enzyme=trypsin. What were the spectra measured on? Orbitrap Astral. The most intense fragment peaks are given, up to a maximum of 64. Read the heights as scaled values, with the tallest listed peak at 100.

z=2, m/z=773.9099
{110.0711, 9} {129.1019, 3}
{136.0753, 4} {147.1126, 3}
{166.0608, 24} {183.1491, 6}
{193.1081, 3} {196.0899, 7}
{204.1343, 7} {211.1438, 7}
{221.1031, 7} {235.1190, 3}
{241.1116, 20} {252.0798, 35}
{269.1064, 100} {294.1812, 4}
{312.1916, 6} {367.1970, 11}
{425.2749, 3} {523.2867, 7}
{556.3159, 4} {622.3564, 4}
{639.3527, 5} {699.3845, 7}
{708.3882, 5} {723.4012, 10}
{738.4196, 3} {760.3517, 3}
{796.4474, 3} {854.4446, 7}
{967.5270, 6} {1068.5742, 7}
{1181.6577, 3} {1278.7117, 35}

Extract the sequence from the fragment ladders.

For the precursor at m/z 773.9099 in charge state 2+, the neutral mass is 1545.805 Da.

The y ladder begins at 19.018 (water plus a proton) and is read from the C-terminus:
y1 147.1126: +128.0948 = K
y2 204.1343: +57.0217 = G
y3 367.1970: +163.0627 = Y
y? 523.2867: +156.0897 = possibly R, or G + V (order not shown)
y? 622.3564: +99.0697 = V
y? 723.4012: +101.0448 = T
y? 854.4446: +131.0434 = M
y? 967.5270: +113.0824 = L/I
y? 1068.5742: +101.0472 = T
y? 1181.6577: +113.0835 = L/I
y? 1278.7117: +97.0540 = P
The whole peptide (MH+) lies 268.10 above the last y ion, matching possibly H + M (order not shown)

These singly charged ions give only part of the sequence: {268.10}PLTLMTV{156.0897}YGK. L is written for L/I.

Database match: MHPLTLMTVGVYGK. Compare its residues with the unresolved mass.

268.10 Da is MH, whose residues add up to 268.099.
156.0897 Da is GV, whose residues add up to 156.090.
Total: 1545.805 Da calculated, 1545.805 Da from the precursor.

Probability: 99%
Marked peaks: imm H 110.0711 | y1-18 129.1019 | imm Y 136.0753 | y1 147.1126 | int. PL-28 183.1491 | y2 204.1343 | int. PL 211.1438 | int. HP 235.1190 | a2 241.1116 | b2 269.1064 | int. PLT-18 294.1812 | int. PLT 312.1916 | y3 367.1970 | int. PLTL 425.2749 | y5 523.2867 | int. PLTLM 556.3159 | y6 622.3564 | y13-18^2 699.3845 | y13^2 708.3882 | y7 723.4012 | y8 854.4446 | y9 967.5270 | y10 1068.5742 | y11 1181.6577 | y12 1278.7117